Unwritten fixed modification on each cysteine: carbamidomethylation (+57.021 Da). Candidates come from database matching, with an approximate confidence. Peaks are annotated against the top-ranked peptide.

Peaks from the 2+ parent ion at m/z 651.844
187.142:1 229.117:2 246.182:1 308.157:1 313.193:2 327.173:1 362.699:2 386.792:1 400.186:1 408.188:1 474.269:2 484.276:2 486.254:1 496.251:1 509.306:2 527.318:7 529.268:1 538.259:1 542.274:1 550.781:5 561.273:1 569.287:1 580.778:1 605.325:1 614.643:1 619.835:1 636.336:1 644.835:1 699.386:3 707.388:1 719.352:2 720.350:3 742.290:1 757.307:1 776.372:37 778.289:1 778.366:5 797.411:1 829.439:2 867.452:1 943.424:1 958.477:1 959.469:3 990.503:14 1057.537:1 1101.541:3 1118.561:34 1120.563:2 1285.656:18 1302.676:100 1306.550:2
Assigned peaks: 474.269 -> y4; 719.352 -> y6; 776.372 -> y7; 990.503 -> y8; 1118.561 -> y9; 313.193 -> b3; 527.318 -> b4; 829.439 -> b7; 958.477 -> b8; 1057.537 -> b9; 529.268 -> b9(2+); 1101.541 -> y9-NH3; 550.781 -> y9-H2O(2+); 509.306 -> b4-H2O; 229.117 -> int(EV)
Potential peptides:
- AIQK[+86.0368]GNMEVAR: 0.90
Formula: C54H95N17O18S
Theoretical neutral mass: 1301.6762 Da
Cleavages seen: 7 of 10
Order taken from the database: A1-I2, N6-M7, A10-R11

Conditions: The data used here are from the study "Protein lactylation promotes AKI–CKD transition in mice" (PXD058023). The sample comes from Mus musculus. Sample conditions: material: kidney. enzyme=trypsin. Acquisition instrument: timsTOF Pro. Where isotope peaks gave a fragment's charge, it was converted to its singly charged m/z.